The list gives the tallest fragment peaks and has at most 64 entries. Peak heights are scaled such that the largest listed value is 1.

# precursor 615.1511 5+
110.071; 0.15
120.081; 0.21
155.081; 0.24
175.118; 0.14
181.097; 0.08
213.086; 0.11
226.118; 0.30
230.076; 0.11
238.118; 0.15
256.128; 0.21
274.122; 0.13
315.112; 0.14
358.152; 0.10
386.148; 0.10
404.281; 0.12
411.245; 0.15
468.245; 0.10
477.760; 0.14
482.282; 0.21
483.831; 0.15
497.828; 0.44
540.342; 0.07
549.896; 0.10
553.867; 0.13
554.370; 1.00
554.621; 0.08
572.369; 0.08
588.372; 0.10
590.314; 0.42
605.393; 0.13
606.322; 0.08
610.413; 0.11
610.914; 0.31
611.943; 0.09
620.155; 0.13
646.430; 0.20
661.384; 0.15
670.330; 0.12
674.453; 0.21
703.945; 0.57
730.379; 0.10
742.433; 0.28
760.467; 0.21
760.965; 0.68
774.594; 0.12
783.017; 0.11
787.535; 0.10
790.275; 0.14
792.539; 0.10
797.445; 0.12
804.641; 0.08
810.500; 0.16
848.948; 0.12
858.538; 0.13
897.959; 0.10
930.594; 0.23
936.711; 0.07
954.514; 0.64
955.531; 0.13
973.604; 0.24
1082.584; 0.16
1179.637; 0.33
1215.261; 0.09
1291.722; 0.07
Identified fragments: 175.118 y1 +R | 411.245 y3 +HV | 482.282 y4 +A | 742.433 y6 +FL | 954.514 y8 +PD | 477.760 y8(2+) | 590.314 y11(2+) +PGA | 670.330 y12(2+) +C(cam) | 497.828 b4(2+) | 554.370 b5(2+) +L | 610.914 b6(2+) +L | 646.430 b7(2+) +A | 703.945 b8(2+) +D | 760.965 b9(2+) +N | 810.500 b10(2+) +V | 155.081 int. PG | 213.086 int. PD | 226.118 int. PGA | 230.076 int. DN | 274.122 int. IC(cam) | 315.112 int. C(cam)PG | 386.148 int. C(cam)PGA | 110.071 immonium H | 120.081 immonium F
Peptide matches: {"(tmtpro)-K(tmtpro)GTVLLADNVIC(cam)PGAPDFLAHVR": "99%"}
Modified residues: a TMTpro tag on the N-terminus, a TMTpro tag on K1 and carbamidomethylation on C12; Molecular formula: C126[13C]14H229N33[15N]4O37S; Calculated mass: 3070.7247 Da; Precursor error: -1.8 ppm; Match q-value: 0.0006; From protein: Catechol O-methyltransferase (COMT, P21964); Position in protein: 212-234

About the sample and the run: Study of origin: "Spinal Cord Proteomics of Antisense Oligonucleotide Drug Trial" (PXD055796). The sample was prepared from Homo sapiens. Urea lysis, LysC/trypsin digestion, HLB desalting, TMT labelling with a pooled internal standard per batch, high-pH reversed-phase offline fractionation, nano C18 180-min gradient, data-dependent HCD MS/MS on Orbitrap Astral. Sample details: run type: fraction series; material: spinal cord tissue; extract: high-pH reversed-phase peptide fraction; fraction: 25. The protease here was trypsin. MS/MS on Orbitrap Astral, fragmentation by HCD.